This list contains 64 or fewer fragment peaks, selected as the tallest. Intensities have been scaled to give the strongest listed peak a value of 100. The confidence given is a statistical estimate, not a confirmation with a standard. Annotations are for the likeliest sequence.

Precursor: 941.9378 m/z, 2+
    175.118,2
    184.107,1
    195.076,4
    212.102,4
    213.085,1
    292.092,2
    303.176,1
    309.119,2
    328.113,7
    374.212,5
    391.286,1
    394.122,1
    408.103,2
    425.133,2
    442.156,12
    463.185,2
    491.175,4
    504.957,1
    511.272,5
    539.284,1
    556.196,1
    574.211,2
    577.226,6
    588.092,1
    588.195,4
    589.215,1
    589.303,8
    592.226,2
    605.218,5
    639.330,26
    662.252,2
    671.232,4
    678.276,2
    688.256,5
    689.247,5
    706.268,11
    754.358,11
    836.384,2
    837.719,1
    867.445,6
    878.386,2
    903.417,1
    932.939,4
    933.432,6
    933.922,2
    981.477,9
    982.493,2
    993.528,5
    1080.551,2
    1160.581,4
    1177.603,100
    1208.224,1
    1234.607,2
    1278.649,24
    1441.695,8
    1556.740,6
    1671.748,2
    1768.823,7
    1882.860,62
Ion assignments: 175.12 y1 +R, 303.18 y2 +Q, 374.21 y3 +A, 511.27 y4 +H, 639.33 y6 +GA, 754.36 y7 +D, 867.45 y8 +I, 981.48 y9 +N, 1080.55 y10 +V, 1177.60 y11 +P, 589.30 y11²⁺, 1278.65 y12 +T, 1441.70 y13 +Y, 1556.74 y14 +D, 1671.75 y15 +D, 836.38 y15²⁺, 1768.82 y16 +P, 212.10 b2 +NP, 442.16 b4 +DD, 605.22 b5 +Y, 706.27 b6 +T, 1160.58 y11-NH3, 195.08 b2-NH3, 309.12 b3-H2O, 425.13 b4-NH3, 588.20 b5-NH3, 688.26 b6-H2O, 689.25 b6-NH3, 184.11 a2, 577.23 a5, 932.94 precursor-H2O²⁺, 933.43 precursor-NH3²⁺, 1882.86 precursor, 213.09 internal-PD, 328.11 internal-PDD, 394.12 internal-DDY, 491.18 internal-PDDY, 539.28 internal-PVNID, 592.23 internal-PDDYT
Peptide matches:
1. NPDDYTPVNIDGAHAQR - 99%
Modified residues: none
Elemental formula: C79H119N25O29
Calculated monoisotopic mass: 1881.8606 Da
Precursor mass error: +0.3 ppm
Species: Homo sapiens
Neutral mass: 1881.861 Da

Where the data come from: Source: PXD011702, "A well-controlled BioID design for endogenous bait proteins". This sample is of Homo sapiens origin. Sample conditions: strain: HCT116; material: cells; treatment: doxorubicin and biotin; dose: doxorubicin 1 µM; biotin 50 µM; time: 24 h; medium: McCoy's 5A with dialyzed FBS; extract: streptavidin enrichment of biotinylated proteins. Digest: trypsin. Acquisition was done on Q Exactive. Processing: isotope clusters collapsed and converted to charge 1; other peaks left as measured.